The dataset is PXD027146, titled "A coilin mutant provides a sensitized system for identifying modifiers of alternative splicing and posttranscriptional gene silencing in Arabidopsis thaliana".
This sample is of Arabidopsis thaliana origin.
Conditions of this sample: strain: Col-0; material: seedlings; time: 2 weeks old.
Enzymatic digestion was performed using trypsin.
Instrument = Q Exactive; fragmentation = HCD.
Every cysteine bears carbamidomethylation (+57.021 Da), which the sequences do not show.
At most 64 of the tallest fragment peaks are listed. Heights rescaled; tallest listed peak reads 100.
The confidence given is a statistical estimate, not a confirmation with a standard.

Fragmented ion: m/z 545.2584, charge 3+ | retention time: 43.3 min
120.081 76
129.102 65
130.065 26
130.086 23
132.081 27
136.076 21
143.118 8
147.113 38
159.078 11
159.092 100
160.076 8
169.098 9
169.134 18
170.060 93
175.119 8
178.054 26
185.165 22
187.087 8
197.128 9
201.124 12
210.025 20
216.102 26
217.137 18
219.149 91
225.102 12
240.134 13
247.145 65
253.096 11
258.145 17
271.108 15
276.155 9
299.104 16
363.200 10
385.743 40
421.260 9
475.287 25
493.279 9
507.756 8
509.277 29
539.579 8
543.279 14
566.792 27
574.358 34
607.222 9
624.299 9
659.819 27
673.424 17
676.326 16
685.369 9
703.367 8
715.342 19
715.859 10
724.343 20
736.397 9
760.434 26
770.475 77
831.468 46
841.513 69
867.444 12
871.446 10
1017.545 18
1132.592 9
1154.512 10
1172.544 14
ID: WEADDWATRGGIEK (prob. 75%); alternatively WEADDWATRGGLEK (prob. 20%)
Ions assigned, assuming the first: Imm-W (159.092), y1-H2O (129.102), y8 (831.468), y1 (147.113), y9++ (509.277), y10++ (566.792), y12++ (659.819), y7 (760.434), y1-NH3 (130.086), y13++ (724.343), y13-H2O++ (715.342), y9 (1017.545), y2-H2O (258.145), y2 (276.155), y11++ (624.299), p-NH3+++ (539.579)